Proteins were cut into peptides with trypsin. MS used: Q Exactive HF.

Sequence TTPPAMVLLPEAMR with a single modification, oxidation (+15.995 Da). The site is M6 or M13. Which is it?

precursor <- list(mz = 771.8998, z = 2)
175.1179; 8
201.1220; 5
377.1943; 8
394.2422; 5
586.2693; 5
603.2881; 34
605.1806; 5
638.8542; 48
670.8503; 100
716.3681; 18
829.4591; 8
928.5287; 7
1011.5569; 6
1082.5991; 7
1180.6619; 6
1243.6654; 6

Modification site M6, peptide TTPPAM(ox)VLLPEAMR. y5 at 603.2881, y6 at 716.3681 and y7 at 829.4591 will fit M6 but will not fit M13.

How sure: 90%
What each peak is:
175.1179 → y1
377.1943 → y3
586.2693 → y5-17
603.2881 → y5
638.8542 → y12-64^2
670.8503 → y12^2
716.3681 → y6
829.4591 → y7
928.5287 → y8
1011.5569 → y9-64
1082.5991 → y10-64
1243.6654 → y11